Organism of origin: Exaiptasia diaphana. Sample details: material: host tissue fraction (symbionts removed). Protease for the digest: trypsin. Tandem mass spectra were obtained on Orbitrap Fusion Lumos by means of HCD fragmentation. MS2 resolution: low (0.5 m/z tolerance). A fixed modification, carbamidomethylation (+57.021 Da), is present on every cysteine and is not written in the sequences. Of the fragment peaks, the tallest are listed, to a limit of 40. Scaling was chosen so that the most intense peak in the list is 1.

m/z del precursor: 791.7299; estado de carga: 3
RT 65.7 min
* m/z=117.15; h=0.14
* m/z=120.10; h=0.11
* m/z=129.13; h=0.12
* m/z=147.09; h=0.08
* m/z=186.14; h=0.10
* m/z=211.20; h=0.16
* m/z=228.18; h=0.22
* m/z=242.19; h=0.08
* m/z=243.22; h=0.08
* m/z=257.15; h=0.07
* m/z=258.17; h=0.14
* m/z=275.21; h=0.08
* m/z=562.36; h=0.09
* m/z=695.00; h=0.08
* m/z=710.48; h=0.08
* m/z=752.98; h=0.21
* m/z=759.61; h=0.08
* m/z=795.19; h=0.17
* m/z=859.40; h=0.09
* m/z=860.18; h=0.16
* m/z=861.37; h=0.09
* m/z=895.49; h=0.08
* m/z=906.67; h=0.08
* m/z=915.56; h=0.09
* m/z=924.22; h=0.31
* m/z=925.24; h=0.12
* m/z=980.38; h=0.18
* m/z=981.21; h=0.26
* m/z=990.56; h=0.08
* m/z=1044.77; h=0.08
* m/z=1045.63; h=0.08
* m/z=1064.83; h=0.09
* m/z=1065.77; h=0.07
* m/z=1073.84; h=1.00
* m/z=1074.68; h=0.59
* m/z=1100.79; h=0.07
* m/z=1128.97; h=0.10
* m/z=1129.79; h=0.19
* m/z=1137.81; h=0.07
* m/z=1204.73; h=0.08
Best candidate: VQGELEEAEERIEGLESSLQK - 0.99
Intensity explained: 52% | Bond coverage: 12 of 20 | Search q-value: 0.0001
Peaks accounted for: y1 +K (147.09); y2 +Q (275.21); y5 +SSL (562.36); y9 (990.56); y12++ +ERI (695.00); y13++ +E (759.61); y14++ +A (795.19); y15++ +E (859.40); y16++ +E (924.22); y17++ +L (980.38); y19++ +GE (1073.84); y20++ +Q (1137.81); b2 +VQ (228.18); b16++ (906.67); y1-H2O (129.13); y2-NH3 (258.17); y19-H2O++ (1064.83); b2-NH3 (211.20)